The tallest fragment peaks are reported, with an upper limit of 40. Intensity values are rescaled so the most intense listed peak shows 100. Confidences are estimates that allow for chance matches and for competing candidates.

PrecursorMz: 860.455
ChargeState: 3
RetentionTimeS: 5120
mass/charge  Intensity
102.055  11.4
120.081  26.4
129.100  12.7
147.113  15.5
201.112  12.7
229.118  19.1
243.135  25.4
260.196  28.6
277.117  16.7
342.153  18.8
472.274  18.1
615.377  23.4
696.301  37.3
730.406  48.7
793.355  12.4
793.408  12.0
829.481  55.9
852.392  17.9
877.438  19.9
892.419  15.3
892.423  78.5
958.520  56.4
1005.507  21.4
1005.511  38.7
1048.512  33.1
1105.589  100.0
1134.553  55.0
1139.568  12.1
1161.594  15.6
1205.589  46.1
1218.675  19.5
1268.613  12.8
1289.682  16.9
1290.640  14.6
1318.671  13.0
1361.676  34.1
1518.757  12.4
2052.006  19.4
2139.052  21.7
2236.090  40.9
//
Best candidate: GVPPM(ox)PAGEPVLEAIFEVDANGILK
Confidence: confident
Also possible: none
Modifications: oxidation on M5
Molecular formula: C117H187N27O36S
Calculated mass: 2578.3353 Da
Explained intensity: 50%
Measured neutral mass: 2578.343 Da
Fragment annotation: 102.055 (Imm-E); 120.081 (Imm-F); 129.100 (a2); 147.113 (y1); 243.135 (int. LE); 260.196 (y2); 277.117 (int. FE); 615.377 (y6); 730.406 (y7); 829.481 (y8); 852.392 (b9); 958.520 (y9); 1048.512 (b11); 1105.589 (y10); 1161.594 (b12); 1218.675 (y11); 1290.640 (b13); 1361.676 (b14)
Likely interfering peptide: LDNPSGSLEFHLEYVFNGSPDIK, charge 3, m/z 860.08; its peaks: 229.118 (b2); 472.274 (y4); 877.438 (y8); 1139.568 (y10); 1268.613 (y11); 1518.757 (y13); 2052.006 (y18); 2236.090 (y20)

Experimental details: Peptides were generated by digestion with trypsin.